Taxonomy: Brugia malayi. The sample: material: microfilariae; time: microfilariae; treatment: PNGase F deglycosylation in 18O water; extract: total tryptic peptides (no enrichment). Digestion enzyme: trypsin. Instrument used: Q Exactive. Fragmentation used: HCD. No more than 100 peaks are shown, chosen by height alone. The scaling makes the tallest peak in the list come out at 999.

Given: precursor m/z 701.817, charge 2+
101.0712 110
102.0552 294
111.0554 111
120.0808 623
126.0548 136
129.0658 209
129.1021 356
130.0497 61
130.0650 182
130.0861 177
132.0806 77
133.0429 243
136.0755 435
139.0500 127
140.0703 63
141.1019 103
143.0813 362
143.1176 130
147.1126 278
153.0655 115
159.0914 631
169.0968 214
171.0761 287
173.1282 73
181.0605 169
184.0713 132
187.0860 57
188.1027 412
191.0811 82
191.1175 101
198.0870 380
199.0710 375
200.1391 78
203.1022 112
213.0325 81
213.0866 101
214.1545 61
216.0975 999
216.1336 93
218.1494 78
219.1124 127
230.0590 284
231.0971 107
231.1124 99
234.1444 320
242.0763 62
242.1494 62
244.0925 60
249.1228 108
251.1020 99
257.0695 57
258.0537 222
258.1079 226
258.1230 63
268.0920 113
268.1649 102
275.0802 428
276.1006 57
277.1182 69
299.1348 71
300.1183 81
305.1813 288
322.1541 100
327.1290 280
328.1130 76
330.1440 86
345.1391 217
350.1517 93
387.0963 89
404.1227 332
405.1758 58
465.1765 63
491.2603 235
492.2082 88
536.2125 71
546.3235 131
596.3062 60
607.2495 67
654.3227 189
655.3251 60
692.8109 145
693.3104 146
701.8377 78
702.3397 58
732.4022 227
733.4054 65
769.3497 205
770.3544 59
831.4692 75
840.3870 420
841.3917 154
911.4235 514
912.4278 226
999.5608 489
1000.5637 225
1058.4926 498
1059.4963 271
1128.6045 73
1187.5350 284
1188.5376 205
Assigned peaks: y(1)+ +K at 147.1126 | y(2)+ +S at 234.1444 | y(3)+ +A at 305.1813 | y(4)+ +W at 491.2603 | y(5)+ +Y at 654.3227 | y(6)+ +D at 769.3497 | y(7)+ +A at 840.3870 | y(8)+ +A at 911.4235 | y(9)+ +F at 1058.4926 | y(10)+ +E at 1187.5350 | b(2)+ +NT at 216.0975 | b(3)+ +E at 345.1391 | b(4)+ +F at 492.2082 | y(1)-H2O+ at 129.1021 | y(1)-NH3+ at 130.0861 | y(2)-H2O+ at 216.1336 | b(2)-H2O+ at 198.0870 | b(2)-NH3+ at 199.0710 | b(3)-H2O+ at 327.1290 | b(3)-NH3+ at 328.1130 | a(2)+ at 188.1027 | p-H2O++ at 692.8109 | int(AA) at 143.0813 | int(FA-CO) at 191.1175 | int(TE-CO) at 203.1022 | int(TE-H2O) at 213.0866 | int(FA) at 219.1124 | int(TE) at 231.0971 | int(EF-CO) at 249.1228 | int(AAD) at 258.1079 | int(WA) at 258.1230 | int(EF) at 277.1182 | int(YW-CO) at 322.1541 | int(YW) at 350.1517 | int(FAAD) at 405.1758 | int(DYW) at 465.1765 | int(ADYW) at 536.2125 | immonium E at 102.0552 | immonium F at 120.0808 | immonium Y at 136.0755 | immonium W at 159.0914 | y(5)+ isotope at 655.3251 | p-H2O++ isotope at 693.3104 | y(6)+ isotope at 770.3544 | y(7)+ isotope at 841.3917 | y(8)+ isotope at 912.4278 | y(9)+ isotope at 1059.4963 | y(10)+ isotope at 1188.5376
Candidate: NTEFAADYWASK
Certainty: almost certain
Monoisotopic mass: 1401.6201 Da
Explained intensity: 63%
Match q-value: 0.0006
Precursor neutral mass: 1401.619 Da